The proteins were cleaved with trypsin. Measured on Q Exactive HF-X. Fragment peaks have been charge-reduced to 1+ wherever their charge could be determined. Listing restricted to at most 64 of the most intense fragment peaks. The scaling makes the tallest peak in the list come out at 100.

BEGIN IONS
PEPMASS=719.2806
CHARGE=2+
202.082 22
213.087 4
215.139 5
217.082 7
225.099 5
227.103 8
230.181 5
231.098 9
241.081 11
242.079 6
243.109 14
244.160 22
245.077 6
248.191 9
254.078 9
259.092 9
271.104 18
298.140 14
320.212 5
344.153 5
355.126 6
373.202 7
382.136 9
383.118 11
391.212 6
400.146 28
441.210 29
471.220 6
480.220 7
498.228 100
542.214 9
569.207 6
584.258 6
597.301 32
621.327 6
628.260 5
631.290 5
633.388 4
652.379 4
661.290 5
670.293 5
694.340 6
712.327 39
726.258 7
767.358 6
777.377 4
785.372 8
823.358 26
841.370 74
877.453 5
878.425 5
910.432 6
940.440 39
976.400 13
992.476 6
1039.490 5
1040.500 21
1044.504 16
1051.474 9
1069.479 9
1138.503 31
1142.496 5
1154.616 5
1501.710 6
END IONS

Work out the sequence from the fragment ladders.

Taking the precursor at m/z 719.2806 with its charge of 2+, we get a neutral mass of 1436.547 Da.

y ladder, starting at 19.018 for water plus a proton, read from the C-terminus:
y2 243.109: +224.091 = a gap, perhaps H + S
y3 344.153: +101.044 = T
y4 441.210: +97.057 = P
y5 498.228: +57.018 = G
y6 597.301: +99.073 = V
y7 712.327: +115.026 = D
y8 841.370: +129.043 = E
y9 940.440: +99.070 = V
y10 1069.479: +129.039 = E
MH+ exceeds the last y ion by 368.07, corresponding to a gap of unknown composition

From these steps alone: <368.07>EVEDVGPT<224.091>.

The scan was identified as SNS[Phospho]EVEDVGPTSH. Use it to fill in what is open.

The gap of 368.07 is SNS[Phospho], calculated 368.073.
The gap of 224.091 is SH, calculated 224.091.
Peptide mass: 1436.546 Da (calculated).

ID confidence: 95%
Marked peaks:
y2 +SH 243.109
y3 +T 344.153
y4 +P 441.210
y5 +G 498.228
y6 +V 597.301
y7 +D 712.327
y8 +E 841.370
y9 +V 940.440
y10 +E 1069.479
b2 +SN 202.082
y2-H2O 225.099
y5-H2O 480.220
y8-H2O 823.358
y10-H2O 1051.474
y11-H3PO4 1138.503
b3-H3PO4 271.104
b4-H3PO4 400.146
b6-H3PO4 628.260
precursor-H3PO4^2 670.293
internal ED-CO 217.082
internal ED 245.077